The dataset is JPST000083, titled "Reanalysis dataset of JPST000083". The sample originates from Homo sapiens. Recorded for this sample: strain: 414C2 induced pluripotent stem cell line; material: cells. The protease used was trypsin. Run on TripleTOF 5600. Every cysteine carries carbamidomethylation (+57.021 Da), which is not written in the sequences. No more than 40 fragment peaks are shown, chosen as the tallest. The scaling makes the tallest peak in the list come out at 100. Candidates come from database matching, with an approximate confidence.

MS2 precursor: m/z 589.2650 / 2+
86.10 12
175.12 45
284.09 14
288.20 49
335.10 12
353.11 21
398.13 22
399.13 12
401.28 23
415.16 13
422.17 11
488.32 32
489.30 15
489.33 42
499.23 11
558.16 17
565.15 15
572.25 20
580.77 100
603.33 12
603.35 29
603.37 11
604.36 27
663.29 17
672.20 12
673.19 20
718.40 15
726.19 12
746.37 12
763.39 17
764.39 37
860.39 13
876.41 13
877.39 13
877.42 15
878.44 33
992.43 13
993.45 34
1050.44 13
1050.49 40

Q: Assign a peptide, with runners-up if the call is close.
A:
* QGDNCDSIIR (very high)

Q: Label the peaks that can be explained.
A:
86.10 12 immonium L/I
175.12 45 y1
284.09 14 b3-NH3
288.20 49 y2
335.10 12 ?
353.11 21 ?
398.13 22 b4-NH3
399.13 12 ?
401.28 23 y3
415.16 13 b4
422.17 11 ?
488.32 32 y4
489.30 15 ?
489.33 42 ?
499.23 11 ?
558.16 17 b5-NH3
565.15 15 ?
572.25 20 ?
580.77 100 ?
603.33 12 ?
603.35 29 y5
603.37 11 ?
604.36 27 ?
663.29 17 ?
672.20 12 b6-H2O
673.19 20 b6-NH3
718.40 15 ?
726.19 12 ?
746.37 12 ?
763.39 17 y6
764.39 37 ?
860.39 13 y7-NH3
876.41 13 ?
877.39 13 ?
877.42 15 y7
878.44 33 ?
992.43 13 ?
993.45 34 ?
1050.44 13 ?
1050.49 40 ?

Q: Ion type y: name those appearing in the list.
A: y1, y2, y3, y4, y5, y6 and y7.

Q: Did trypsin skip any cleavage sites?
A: The peptide contains none.

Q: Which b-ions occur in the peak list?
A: b4.

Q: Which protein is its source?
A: Leucine--tRNA ligase, cytoplasmic (LARS1, Q9P2J5), residues 1089 to 1098.